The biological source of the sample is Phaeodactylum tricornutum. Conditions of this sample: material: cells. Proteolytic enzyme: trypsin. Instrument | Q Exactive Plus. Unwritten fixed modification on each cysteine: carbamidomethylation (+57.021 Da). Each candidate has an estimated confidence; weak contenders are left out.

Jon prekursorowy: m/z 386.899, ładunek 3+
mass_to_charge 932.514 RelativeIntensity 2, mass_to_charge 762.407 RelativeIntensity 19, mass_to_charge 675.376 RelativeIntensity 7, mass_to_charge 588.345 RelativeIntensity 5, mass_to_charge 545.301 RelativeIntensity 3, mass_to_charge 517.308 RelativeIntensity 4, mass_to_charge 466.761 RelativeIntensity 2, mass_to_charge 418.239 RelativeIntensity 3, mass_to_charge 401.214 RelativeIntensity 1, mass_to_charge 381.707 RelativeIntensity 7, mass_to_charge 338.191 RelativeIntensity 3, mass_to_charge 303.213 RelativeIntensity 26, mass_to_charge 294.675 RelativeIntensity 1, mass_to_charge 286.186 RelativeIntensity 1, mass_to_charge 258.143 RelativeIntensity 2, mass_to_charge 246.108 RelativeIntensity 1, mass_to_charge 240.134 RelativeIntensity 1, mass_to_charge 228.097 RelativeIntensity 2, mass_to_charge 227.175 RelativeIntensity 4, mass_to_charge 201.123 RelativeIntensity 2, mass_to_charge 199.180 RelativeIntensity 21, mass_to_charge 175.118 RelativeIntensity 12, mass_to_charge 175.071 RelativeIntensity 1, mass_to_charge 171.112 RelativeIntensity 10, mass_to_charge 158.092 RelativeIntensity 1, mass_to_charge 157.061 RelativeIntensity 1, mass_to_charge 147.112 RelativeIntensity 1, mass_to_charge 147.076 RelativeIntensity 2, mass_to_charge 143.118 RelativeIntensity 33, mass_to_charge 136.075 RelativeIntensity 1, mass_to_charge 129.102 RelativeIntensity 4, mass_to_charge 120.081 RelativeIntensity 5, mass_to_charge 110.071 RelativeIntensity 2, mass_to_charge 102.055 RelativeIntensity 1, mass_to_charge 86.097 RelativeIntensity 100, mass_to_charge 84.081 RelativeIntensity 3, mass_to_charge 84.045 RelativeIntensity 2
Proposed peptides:
1) ILGISSAVDKR	firm, 99%
Formula: C50H91N15O16
Theoretical neutral mass: 1157.6768 Da
Protein match: Acyl-CoA dehydrogenase/oxidase N-terminal domain-containing protein (PTTT1_LOCUS48436, A0A8J9SFM7)
Location: 8-18
Measured neutral mass: 1157.675 Da
Order not shown by the fragments: G3-I4
Explained peaks: 86.097: immonium L/I | 143.118: int LG-CO | 303.213: y2 | 199.180: a2 | 762.407: y7 | 175.118: y1 | 171.112: int LG | 675.376: y6 | 381.707: y7++ | 588.345: y5 | 227.175: b2 | 517.308: y4 | 418.239: y3 | 338.191: y6++ | 84.081: immonium K-NH3 | 258.143: int GIS | 466.761: y9++ | 228.097: int SSA-H2O | 201.123: int IS | 932.514: y9 | 147.076: int SS-CO | 175.071: int SS | 294.675: y5++ | 240.134: int GIS-H2O | 401.214: y3-NH3 | 246.108: int SSA | 158.092: y1-NH3 | 157.061: int SS-H2O | 286.186: y2-NH3